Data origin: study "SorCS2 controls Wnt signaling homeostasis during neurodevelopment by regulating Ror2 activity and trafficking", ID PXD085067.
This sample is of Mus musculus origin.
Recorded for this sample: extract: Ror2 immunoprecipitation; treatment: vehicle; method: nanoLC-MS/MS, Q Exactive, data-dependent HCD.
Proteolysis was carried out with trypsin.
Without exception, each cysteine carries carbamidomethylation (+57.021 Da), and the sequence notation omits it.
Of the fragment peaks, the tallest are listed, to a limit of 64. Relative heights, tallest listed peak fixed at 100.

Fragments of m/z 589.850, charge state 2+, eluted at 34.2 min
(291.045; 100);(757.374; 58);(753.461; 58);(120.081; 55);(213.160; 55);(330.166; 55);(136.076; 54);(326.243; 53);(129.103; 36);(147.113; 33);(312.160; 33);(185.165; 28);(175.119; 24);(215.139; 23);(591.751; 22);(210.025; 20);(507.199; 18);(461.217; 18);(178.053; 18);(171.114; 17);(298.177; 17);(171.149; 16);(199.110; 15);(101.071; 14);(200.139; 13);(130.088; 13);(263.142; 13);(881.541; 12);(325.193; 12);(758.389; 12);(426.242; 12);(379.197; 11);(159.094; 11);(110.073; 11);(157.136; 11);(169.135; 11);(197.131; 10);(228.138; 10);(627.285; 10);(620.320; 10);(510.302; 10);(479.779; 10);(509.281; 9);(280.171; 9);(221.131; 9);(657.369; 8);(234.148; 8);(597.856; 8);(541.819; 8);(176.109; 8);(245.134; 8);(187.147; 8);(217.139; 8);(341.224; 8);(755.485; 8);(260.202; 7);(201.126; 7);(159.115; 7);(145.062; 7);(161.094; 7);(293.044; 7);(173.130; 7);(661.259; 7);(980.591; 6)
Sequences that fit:
1. TPVQPASLPLR: fairly confident, 90%
PTMs: none; Explained intensity: 14%; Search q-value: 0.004; From protein: Tastin (Troap, B7ZNG4)
Identified fragments:
753.461,y7
175.119,y1
171.114,a2
298.177,b3
199.110,b2
101.071,Q immonium
426.242,b4
280.171,b3-18
980.591,y9